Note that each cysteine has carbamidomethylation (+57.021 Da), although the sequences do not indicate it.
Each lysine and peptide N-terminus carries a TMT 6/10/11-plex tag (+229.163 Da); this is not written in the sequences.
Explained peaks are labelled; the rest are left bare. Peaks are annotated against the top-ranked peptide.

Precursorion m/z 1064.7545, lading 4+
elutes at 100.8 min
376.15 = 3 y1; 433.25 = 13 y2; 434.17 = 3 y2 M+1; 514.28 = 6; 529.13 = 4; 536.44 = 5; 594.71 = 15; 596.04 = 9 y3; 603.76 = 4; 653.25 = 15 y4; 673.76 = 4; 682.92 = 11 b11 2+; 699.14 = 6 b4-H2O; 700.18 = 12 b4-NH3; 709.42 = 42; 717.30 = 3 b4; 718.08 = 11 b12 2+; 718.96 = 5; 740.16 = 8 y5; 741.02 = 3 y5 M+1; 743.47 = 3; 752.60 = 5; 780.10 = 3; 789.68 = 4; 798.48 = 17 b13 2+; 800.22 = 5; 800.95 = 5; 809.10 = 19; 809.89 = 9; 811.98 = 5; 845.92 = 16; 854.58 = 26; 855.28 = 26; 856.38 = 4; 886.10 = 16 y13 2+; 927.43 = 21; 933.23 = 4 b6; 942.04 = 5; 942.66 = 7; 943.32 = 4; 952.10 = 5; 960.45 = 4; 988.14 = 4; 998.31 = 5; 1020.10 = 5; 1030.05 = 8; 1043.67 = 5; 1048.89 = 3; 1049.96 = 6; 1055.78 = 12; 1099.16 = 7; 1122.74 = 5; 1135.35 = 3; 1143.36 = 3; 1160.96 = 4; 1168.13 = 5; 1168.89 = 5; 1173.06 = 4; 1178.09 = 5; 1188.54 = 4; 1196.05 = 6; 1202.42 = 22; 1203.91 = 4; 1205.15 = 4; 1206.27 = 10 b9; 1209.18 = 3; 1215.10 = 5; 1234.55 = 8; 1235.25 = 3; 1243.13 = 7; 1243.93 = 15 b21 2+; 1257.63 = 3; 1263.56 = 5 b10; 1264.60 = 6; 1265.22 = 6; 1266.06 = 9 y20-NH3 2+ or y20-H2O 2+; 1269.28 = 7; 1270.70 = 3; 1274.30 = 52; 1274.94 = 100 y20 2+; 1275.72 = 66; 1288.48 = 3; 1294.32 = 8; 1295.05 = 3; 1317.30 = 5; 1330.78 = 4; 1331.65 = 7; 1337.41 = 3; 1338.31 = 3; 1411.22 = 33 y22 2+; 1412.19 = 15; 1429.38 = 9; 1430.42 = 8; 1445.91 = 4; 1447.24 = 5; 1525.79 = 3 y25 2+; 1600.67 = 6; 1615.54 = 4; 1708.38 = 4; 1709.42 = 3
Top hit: QCAQESSSVGTACLPDPNLQLPDWTECELSGYGK
Chance of being right: 99%
Calculated mass: 4254.9914 Da
Explained intensity: 32%
Backbone bonds with an ion: 14 of 33
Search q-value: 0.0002
Neutral mass: 4254.989 Da

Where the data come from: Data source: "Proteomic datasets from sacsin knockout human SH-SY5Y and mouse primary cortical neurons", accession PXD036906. Organism of origin: Mus musculus. Digestion of the proteins employed trypsin. Ions fragmented via CID. Fragment tolerance: 0.5 m/z.